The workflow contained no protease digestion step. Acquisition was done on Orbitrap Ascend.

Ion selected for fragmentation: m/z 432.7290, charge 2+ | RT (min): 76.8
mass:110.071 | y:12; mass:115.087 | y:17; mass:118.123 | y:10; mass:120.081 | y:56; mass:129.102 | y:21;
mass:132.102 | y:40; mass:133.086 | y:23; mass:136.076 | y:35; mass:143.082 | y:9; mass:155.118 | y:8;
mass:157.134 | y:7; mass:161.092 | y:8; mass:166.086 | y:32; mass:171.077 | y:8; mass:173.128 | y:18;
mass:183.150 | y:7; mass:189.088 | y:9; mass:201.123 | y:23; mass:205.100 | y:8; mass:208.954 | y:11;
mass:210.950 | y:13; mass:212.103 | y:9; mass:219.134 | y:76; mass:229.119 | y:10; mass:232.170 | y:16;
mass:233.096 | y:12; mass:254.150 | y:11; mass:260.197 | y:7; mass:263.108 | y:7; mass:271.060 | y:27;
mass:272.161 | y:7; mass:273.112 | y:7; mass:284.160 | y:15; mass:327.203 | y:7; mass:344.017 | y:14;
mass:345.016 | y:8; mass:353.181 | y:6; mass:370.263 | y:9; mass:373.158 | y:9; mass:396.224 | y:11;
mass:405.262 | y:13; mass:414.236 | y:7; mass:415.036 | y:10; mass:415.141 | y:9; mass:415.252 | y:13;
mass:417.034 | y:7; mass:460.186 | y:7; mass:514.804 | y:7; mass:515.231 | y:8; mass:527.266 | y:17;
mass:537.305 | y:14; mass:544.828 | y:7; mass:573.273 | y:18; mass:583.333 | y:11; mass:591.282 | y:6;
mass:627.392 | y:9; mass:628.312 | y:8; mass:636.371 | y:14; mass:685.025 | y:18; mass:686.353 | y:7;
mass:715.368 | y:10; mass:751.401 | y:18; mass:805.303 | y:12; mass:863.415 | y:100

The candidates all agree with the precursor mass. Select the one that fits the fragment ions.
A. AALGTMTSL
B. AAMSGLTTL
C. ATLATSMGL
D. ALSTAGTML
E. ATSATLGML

The answer is AALGTMTSL, option A.

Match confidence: 0.98
Fragment ions: a2 (115.087), y1 (132.102), b2 (143.082), y2-H2O (201.123), y2 (219.134), LGT-H2O internal (254.150), LGT internal (272.161), b5-H2O (396.224), b5 (414.236), b6-H2O (527.266), y6-H2O (591.282), b7-H2O (628.312)